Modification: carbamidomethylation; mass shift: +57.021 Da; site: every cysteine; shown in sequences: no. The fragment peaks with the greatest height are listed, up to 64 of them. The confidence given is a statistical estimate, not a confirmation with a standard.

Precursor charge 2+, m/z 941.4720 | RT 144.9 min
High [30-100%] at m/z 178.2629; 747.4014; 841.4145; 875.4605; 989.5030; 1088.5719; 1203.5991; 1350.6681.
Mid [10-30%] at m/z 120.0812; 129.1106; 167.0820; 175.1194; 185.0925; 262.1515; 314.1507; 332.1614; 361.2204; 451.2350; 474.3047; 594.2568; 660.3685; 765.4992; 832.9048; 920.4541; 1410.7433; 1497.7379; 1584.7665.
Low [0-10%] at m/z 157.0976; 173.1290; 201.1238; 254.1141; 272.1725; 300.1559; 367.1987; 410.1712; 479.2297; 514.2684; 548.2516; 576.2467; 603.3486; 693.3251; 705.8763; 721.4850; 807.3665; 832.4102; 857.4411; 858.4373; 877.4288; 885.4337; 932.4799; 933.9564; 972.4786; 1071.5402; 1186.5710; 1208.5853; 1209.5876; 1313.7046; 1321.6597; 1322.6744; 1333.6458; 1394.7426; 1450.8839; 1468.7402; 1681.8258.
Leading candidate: LSPSFFDVNQSGEIVSR (99%)
PTMs: none
Elemental formula: C83H128N22O28
Calculated mass: 1880.9268 Da
Mass error: +1.4 ppm
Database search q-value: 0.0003
Observed mass: 1880.929 Da
Order not shown by the fragments: L1-S2
Interpreted peaks:
989.50,y9
1203.60,y11
1350.67,y12
1088.57,y10
841.41,y15^2+
747.40,y7
875.46,y8
594.26,int(PSFFD)
314.15,int(PSF-18)
185.09,int(SP)
1497.74,y13
262.15,y2
175.12,y1
332.16,int(PSF)
361.22,y3
660.37,y6
1584.77,y14
474.30,y4
120.08,imm(F)
167.08,int(SP-18)
832.90,y15-17^2+
479.23,int(PSFF)
1681.83,y15
201.12,b2
972.48,y9-17
157.10,int(SP-28)
858.44,y8-17
514.27,b5-18
693.33,int(PSFFDV)
173.13,a2
410.17,int(FFD)
300.16,int(GEI)
1333.65,y12-17
1186.57,y11-17
832.41,y15-18^2+
603.35,y5
1071.54,y10-17
367.20,b4-18

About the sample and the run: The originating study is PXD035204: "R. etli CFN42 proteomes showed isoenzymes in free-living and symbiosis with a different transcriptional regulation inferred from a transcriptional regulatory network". Derived from Rhizobium etli CFN 42. The sample: strain: CFN42; material: free-living cells; setting: free-living culture; time: 6 h growth; medium: minimal medium with ammonium chloride and succinate. Protein cleavage by trypsin. MS2 spectra: HCD, acquired on LTQ.